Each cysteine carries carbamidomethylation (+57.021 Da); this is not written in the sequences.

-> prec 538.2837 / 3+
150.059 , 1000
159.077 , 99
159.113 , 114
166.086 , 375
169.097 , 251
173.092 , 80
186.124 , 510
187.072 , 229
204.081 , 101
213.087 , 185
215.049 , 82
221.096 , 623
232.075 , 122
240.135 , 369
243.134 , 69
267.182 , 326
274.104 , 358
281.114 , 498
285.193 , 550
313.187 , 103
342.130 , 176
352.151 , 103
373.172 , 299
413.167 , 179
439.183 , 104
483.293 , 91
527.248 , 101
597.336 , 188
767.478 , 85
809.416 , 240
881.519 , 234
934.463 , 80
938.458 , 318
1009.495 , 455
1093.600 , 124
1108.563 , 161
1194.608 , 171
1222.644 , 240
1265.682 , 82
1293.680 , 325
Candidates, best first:
1) GKVPSKAVNPDEAVAM | high, 99%
Monoisotopic mass: 1611.8290 Da | Precursor mass error: +0.1 ppm | Intensity explained: 54% | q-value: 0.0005 | Protein: Heat shock protein hsp-6 (hsp-6, P11141) | Precursor neutral mass: 1611.829 Da | Specificity: one end was not made by the enzyme | Order taken from the database: G1-K2, P4-V8, P10-D11
Fragment assignments: 150.059: y1, 169.097: b2-17, 186.124: b2, 213.087: PD internal, 221.096: y2, 267.182: b3-18, 285.193: b3, 313.187: PSK internal, 342.130: PDE internal, 413.167: PDEA internal, 483.293: PSKAV internal, 597.336: PSKAVN internal, 767.478: b8, 881.519: b9, 1093.600: b11, 1222.644: b12, 1265.682: a13, 1293.680: b13

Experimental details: The sample was taken from Caenorhabditis elegans. Sample conditions: strain: syp-4::ha(ie29); gfp::cosa-1(meIs8); genotype: HA-tagged SYP-4, GFP-tagged COSA-1; material: meiotic nuclei from germline; time: young adult (48 hours after L1); medium: peptone-enriched nematode growth medium with E. coli OP50; treatment: bait: anti-HA antibody (SYP-4::HA); extract: anti-HA immunoprecipitation, in-gel digestion. The proteins underwent chymotrypsin digestion.